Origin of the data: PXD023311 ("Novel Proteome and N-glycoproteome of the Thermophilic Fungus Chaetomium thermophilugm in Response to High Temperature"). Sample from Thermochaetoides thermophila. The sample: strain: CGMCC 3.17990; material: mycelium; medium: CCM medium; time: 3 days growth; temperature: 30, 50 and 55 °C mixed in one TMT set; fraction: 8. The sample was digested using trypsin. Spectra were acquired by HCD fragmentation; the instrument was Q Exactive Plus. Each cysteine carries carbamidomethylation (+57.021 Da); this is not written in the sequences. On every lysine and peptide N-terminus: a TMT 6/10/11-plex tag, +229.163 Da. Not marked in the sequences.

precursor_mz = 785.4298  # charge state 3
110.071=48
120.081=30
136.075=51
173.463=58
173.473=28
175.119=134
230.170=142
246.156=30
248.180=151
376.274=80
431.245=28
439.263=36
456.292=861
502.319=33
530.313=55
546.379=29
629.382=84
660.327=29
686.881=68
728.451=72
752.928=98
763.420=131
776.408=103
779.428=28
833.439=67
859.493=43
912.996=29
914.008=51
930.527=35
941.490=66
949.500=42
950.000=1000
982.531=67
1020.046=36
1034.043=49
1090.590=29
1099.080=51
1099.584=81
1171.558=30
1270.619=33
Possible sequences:
1) SNVVVMAATNRPNSIDPALR: confident
Chemical formula: C97[13C]4H173N30[15N]O31S
Calculated monoisotopic mass: 2353.2739 Da
Share of listed intensity explained: 69%
Backbone bonds with an ion: 10 of 19
Protein: Putative cell division control protein (CTHT_0027280, G0S6Y2)
Species: Chaetomium thermophilum
Observed mass: 2353.268 Da
Stretches of unproven order: S1-N2, A8-R11, P12-D16, P17-A18
Fragment ions:
110.071=48 <unknown>
120.081=30 <unknown>
136.075=51 <unknown>
173.463=58 <unknown>
173.473=28 <unknown>
175.119=134 <y1>
230.170=142 <cleaved tag>
246.156=30 <unknown>
248.180=151 <unknown>
376.274=80 <unknown>
431.245=28 <b2>
439.263=36 <y4-NH3>
456.292=861 <y4>
502.319=33 <a3>
530.313=55 <b3>
546.379=29 <unknown>
629.382=84 <b4>
660.327=29 <unknown>
686.881=68 <b11^2>
728.451=72 <b5>
752.928=98 <unknown>
763.420=131 <unknown>
776.408=103 <unknown>
779.428=28 <p-H2O^3>
833.439=67 <unknown>
859.493=43 <b6>
912.996=29 <y17^2>
914.008=51 <unknown>
930.527=35 <b7>
941.490=66 <b16-NH3^2>
949.500=42 <unknown>
950.000=1000 <b16^2>
982.531=67 <y9>
1020.046=36 <unknown>
1034.043=49 <b18^2>
1090.590=29 <b19^2>
1099.080=51 <unknown>
1099.584=81 <unknown>
1171.558=30 <unknown>
1270.619=33 <unknown>